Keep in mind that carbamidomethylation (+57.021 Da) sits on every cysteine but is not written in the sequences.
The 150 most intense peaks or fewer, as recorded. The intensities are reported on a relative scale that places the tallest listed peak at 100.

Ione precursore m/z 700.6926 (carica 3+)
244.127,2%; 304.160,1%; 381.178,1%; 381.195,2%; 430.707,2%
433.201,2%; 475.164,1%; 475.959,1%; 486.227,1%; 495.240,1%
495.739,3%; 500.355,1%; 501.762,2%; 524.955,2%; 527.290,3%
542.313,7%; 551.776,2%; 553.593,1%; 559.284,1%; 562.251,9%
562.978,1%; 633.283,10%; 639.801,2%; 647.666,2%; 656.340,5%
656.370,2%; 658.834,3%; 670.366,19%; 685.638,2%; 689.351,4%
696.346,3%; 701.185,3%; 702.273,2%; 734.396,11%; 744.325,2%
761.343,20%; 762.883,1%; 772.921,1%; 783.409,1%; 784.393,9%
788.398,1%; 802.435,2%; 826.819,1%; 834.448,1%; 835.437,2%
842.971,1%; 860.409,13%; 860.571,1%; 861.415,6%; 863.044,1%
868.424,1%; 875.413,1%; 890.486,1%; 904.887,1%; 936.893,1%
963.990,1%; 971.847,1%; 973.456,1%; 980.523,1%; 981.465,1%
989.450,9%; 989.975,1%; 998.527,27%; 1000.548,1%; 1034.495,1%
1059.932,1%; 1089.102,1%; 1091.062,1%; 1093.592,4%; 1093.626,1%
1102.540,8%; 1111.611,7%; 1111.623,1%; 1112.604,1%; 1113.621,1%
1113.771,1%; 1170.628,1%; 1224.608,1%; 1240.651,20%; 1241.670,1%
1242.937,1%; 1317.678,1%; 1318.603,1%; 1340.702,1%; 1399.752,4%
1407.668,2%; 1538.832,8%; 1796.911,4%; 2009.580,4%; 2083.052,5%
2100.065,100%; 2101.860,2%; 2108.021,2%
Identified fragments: 304.160 (y(2) +ER); 433.201 (y(3) +E); 562.251 (y(4) +E); 633.283 (y(5) +A); 761.343 (y(6) +Q); 381.178 (y(6)^2); 860.409 (y(7) +V); 430.707 (y(7)^2); 989.450 (y(8) +E); 495.240 (y(8)^2); 1102.540 (y(9) +L); 551.776 (y(9)^2); 658.834 (y(10)^2 +K[+86.0368]); 527.290 (b(4)); 656.340 (b(5) +E); 784.393 (b(6) +Q); 998.527 (b(7) +K[+86.0368]); 1111.611 (b(8) +L); 1240.651 (b(9) +E); 670.366 (b(10)^2 +V); 734.396 (b(11)^2 +Q); 1538.832 (b(12) +A); 834.448 (b(13)^2 +E); 1796.911 (b(14) +E); 744.325 (y(6)-NH3); 486.227 (y(8)-H2O^2); 980.523 (b(7)-H2O); 1093.592 (b(8)-H2O); 2100.065 (prec); 861.415 (y(7) iso1)
Candidate peptides:
* RQEIEQK[+86.0368]LEVQAEEER: strong
Elemental formula: C87H146N26O34 | Bond coverage: 11 of 15 | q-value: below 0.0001 | Source protein: Pinin (Pnn, O35691) | Residues: 169-184

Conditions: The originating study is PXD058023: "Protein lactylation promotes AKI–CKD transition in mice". Organism(s): Mus musculus. Sample conditions: material: kidney. Proteolytic enzyme: trypsin. Analysis was carried out on timsTOF Pro. Fragment peaks have been charge-reduced to 1+ wherever their charge could be determined.